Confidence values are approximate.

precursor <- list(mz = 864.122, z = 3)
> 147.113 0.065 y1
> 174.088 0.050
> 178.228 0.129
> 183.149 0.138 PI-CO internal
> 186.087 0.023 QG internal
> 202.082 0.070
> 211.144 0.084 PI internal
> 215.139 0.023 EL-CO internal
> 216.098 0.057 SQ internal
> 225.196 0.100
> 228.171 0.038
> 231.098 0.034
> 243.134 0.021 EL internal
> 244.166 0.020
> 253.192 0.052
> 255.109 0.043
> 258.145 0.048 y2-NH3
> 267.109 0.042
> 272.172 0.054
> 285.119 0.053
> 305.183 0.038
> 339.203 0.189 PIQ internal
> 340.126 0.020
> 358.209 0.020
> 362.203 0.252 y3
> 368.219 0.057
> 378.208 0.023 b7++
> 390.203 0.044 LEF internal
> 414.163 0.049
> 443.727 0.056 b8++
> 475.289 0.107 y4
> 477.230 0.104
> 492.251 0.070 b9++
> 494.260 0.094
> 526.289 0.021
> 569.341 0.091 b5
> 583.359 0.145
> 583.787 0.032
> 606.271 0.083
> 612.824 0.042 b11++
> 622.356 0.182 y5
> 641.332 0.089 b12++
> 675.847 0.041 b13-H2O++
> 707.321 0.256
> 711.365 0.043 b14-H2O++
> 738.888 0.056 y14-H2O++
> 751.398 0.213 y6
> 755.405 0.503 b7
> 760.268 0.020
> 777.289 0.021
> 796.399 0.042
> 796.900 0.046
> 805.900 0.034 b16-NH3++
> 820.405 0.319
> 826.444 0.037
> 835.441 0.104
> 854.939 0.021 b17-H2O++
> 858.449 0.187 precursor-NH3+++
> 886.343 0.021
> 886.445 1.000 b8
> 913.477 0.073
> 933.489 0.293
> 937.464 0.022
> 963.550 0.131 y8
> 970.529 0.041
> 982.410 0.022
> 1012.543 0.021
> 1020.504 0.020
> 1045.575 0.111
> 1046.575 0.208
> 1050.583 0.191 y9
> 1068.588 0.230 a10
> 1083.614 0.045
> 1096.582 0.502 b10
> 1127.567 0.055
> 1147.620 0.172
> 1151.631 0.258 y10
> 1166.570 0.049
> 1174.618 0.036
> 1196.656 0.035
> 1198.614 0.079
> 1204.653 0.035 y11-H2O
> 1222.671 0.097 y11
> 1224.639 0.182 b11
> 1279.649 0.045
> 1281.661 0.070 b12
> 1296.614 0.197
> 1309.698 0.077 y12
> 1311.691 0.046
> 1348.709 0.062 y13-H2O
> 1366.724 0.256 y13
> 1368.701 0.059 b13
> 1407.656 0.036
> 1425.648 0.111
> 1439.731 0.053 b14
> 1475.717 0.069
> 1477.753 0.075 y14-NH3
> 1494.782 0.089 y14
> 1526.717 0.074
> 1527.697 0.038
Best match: RGELLGEMPIQGSATSVLEFLSQK (confident, 99%)
Mods: none | Theoretical neutral mass: 2589.3472 Da | Matched intensity: 60% | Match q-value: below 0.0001 | Protein: G patch domain-containing protein 1 (Gpatch1, Q9DBM1) | Taxon: Mus musculus | Neutral mass: 2589.344 Da | Order not fixed by the main ion series: R1-L5, G6-E7, V17-L18, S22-Q23
Probable co-eluting peptide: NSTEC(+45.99)TLILTEGDSAK [z=2] - b2 202.08, y3 305.18, y5 477.23, y6 606.27, y7 707.32, y8 820.41, y9 933.49, y10 1046.58, y11 1147.62, y12 1296.61, y14 1526.72

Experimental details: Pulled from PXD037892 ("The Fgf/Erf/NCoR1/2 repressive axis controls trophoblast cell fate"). The analysed material came from Mus musculus. The sample: strain: TSGFP trophoblast stem cell line; material: trophoblast stem cells; genotype: Tbl1x-3xFlag overexpression; treatment: PD0325901; dose: 3 µM; extract: anti-FLAG co-immunoprecipitation of nuclear extract, on-bead digest; method: Orbitrap Fusion Lumos. Protein cleavage by trypsin. The experiment used HCD for fragmentation.